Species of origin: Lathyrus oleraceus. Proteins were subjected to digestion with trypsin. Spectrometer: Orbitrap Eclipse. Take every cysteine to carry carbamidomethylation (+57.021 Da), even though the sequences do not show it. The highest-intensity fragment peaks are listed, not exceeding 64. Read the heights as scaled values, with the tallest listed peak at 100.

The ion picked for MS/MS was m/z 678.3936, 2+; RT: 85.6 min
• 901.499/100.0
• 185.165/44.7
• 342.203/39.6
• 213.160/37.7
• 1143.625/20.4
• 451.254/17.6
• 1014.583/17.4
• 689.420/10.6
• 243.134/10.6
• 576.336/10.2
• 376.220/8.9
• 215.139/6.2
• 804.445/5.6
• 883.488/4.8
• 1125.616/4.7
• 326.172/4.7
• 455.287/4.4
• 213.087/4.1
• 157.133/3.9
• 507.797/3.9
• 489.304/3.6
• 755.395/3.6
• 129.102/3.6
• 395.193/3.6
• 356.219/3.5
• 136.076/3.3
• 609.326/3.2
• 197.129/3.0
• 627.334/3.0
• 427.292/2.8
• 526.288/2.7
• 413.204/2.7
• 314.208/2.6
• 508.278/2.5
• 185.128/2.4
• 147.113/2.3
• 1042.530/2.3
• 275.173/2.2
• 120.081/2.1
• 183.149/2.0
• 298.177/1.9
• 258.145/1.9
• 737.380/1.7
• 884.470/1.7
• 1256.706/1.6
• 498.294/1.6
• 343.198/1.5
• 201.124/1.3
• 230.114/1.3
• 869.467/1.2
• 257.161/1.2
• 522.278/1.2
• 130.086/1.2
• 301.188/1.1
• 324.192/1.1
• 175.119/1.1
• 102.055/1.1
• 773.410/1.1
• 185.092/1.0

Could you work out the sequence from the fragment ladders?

The neutral mass of the precursor (m/z 678.3936, 2+) is 1354.773 Da.

Reading the y ions from the C-terminus, with water plus a proton (19.018) as the start:
y1 147.113: +128.095 = K
y2 275.173: +128.060 = Q
y3 376.220: +101.047 = T
y4 489.304: +113.084 = L/I
y5 576.336: +87.032 = S
y6 689.420: +113.084 = L/I
y7 804.445: +115.025 = D
y8 901.499: +97.054 = P
y9 1014.583: +113.084 = L/I
y10 1143.625: +129.042 = E
y11 1256.706: +113.081 = L/I
What is left from the last y ion to MH+: 99.07 = V

b-ion ladder, read starting at the N-terminus, from a single proton (1.007):
b2 213.160: +212.153 = a gap (could be L/I + V, in either order)
b3 342.203: +129.043 = E
b4 455.287: +113.084 = L/I

The peptide VLELPDISLTQK is the match, with a theoretical mass of 1354.771 Da. The ladders do not distinguish L from I.

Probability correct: 0.99
Explained peaks: y1 = 147.113, y2 = 275.173, y3 = 376.220, y4 = 489.304, y5 = 576.336, y6 = 689.420, y7 = 804.445, y8 = 901.499, y8++ = 451.254, y9 = 1014.583, y9++ = 507.797, y10 = 1143.625, y11 = 1256.706, b2 = 213.160, b3 = 342.203, b4 = 455.287, y1-H2O = 129.102, y1-NH3 = 130.086, y2-H2O = 257.161, y2-NH3 = 258.145, y8-H2O = 883.488, y8-NH3 = 884.470, y10-H2O = 1125.616, b3-H2O = 324.192, a2 = 185.165, a3 = 314.208, a4 = 427.292, internal PD-CO = 185.092, internal LT-H2O = 197.129, internal IS = 201.124, internal PD = 213.087, internal LT = 215.139, internal TQ = 230.114, internal LE = 243.134, internal LPD = 326.172, internal LTQ = 343.198, internal LEL = 356.219, internal PDIS = 413.204, internal PDISL = 526.288, internal PDISLT = 627.334, imm. E = 102.055